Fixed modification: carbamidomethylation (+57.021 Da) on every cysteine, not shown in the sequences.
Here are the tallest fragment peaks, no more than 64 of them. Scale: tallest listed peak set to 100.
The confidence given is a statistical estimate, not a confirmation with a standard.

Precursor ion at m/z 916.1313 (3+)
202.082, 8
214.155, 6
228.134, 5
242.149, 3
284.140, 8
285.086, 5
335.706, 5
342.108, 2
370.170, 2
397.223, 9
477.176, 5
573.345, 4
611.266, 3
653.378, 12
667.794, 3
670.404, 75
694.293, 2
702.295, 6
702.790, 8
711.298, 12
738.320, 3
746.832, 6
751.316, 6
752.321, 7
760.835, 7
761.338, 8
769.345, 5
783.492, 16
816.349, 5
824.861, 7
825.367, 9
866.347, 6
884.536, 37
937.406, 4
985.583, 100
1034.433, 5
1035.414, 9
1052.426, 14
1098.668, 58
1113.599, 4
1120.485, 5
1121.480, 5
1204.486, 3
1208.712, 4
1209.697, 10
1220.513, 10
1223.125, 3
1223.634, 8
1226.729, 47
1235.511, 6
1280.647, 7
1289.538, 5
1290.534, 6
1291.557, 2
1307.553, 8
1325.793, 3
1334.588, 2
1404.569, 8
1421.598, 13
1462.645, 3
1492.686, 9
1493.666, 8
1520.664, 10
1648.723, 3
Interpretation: WN(deam)GYCVRDPASNVQITTIPWIVR (0.90)
Cleavages seen: 14 of 22
From protein: Uncharacterized protein (DPMN_037637, A0A9D4RQ01)
Location: 67-89
Protein's organism: Dreissena polymorpha
Precursor neutral mass: 2745.372 Da
Ion assignments: 985.583 = y8, 670.404 = y5, 1098.668 = y9, 1226.729 = y10, 884.536 = y7, 783.492 = y6, 1052.426 = b8, 1421.598 = b12, 711.298 = b12 2+, 653.378 = y5-NH3, 1520.664 = b13, 1220.513 = b10, 1209.697 = y10-NH3, 1035.414 = b8-NH3, 397.223 = int(IPW), 825.367 = b14 2+ isotope, 284.140 = int(PW), 1307.553 = b11, 1404.569 = b12-NH3, 702.790 = b12-NH3 2+, 202.082 = int(SN), 761.338 = b13 2+ isotope, 824.861 = b14 2+, 1280.647 = y22 2+, 752.321 = b13-NH3 2+, 760.835 = b13 2+, 702.295 = b12-H2O 2+, 1290.534 = b11-NH3, 214.155 = int(QI-CO), 285.086 = b2-NH3, 228.134 = int(VQ), 335.706 = y5 2+, 816.349 = b14-NH3 2+, 1289.538 = b11-H2O, 937.406 = b7, 1208.712 = y10-H2O, 573.345 = y4, 1648.723 = b14, 242.149 = int(QI), 1325.793 = y11, 1223.125 = y21 2+, 370.170 = int(PASN), 342.108 = b3-NH3

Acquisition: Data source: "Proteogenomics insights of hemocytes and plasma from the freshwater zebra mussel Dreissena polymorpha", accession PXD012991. Sample source (organism): Dreissena polymorpha. Proteolysis was carried out with trypsin. Mass spectrometer used: Q Exactive.